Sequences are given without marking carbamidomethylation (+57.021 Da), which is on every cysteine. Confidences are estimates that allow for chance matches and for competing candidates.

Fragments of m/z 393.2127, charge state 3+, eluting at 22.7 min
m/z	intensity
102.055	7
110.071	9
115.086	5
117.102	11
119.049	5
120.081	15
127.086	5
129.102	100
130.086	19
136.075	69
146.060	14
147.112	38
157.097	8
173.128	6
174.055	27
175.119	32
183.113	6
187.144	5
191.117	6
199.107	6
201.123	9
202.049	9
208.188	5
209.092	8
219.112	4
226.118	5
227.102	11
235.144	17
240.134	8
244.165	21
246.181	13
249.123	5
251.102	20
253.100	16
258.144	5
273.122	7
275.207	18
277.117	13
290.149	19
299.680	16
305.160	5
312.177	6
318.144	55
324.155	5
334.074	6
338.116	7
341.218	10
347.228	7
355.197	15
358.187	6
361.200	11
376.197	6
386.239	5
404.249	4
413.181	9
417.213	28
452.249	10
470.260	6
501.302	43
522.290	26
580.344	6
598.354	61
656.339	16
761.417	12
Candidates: {"VW(diox)VYPPEKK": "90%"}
Mods: dioxidation on W2; Error: -1.4 ppm; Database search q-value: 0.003; From protein: Hemopexin (HPX, P02790); Protein positions: 116-124; Species: Homo sapiens; Neutral mass: 1176.616 Da; Stretches of unproven order: V1-W2
Peak identities: imm E = 102.06, y1-H2O = 129.10, y1-NH3 = 130.09, imm Y = 136.08, y1 = 147.11, y2 = 275.21, a2 = 290.15, y5^2 = 299.68, b2 = 318.14, int PPE = 324.16, int PEK = 355.20, y3-H2O = 386.24, y3 = 404.25, b3 = 417.21, int PPEK = 452.25, y4 = 501.30, y5-H2O = 580.34, y5 = 598.35, y6 = 761.42

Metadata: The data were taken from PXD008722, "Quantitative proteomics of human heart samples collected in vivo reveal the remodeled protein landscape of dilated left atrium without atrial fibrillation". The sample under study is from Homo sapiens. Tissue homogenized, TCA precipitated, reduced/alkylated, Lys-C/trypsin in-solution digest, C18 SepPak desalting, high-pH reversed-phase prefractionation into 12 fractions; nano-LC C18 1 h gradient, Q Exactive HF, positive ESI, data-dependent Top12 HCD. The enzyme used for digestion was trypsin. Which fragmentation method? HCD.